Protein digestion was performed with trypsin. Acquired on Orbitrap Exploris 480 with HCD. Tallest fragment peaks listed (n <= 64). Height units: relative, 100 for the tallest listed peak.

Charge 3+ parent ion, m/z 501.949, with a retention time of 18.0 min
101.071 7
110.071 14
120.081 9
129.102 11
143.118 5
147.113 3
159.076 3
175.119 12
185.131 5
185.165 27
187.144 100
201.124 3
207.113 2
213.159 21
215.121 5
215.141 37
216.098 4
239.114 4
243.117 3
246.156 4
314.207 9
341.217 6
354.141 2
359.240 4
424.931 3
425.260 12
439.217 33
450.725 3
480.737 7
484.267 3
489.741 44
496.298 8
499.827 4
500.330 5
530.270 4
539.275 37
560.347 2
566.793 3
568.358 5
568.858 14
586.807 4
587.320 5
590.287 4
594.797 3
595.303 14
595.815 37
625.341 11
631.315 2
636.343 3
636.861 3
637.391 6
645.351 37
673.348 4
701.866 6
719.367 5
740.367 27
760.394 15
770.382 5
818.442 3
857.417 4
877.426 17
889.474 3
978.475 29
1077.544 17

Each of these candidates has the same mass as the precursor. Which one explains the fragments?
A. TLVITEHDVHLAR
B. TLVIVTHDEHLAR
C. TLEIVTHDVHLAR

Result: B, TLVIVTHDEHLAR.

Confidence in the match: 99%
Identified fragments: 175.12 y1, 246.16 y2, 359.24 y3, 496.30 y4, 625.34 y5, 740.37 y6, 877.43 y7, 439.22 y7(2+), 978.48 y8, 489.74 y8(2+), 1077.54 y9, 539.28 y9(2+), 595.82 y10(2+), 645.35 y11(2+), 215.14 b2, 314.21 b3, 480.74 y8-H2O(2+), 530.27 y9-H2O(2+), 586.81 y10-H2O(2+), 636.34 y11-H2O(2+), 187.14 a2, 185.17 int(LV-CO), 201.12 int(VT), 213.16 int(LV), 239.11 int(TH), 354.14 int(THD), 110.07 immonium H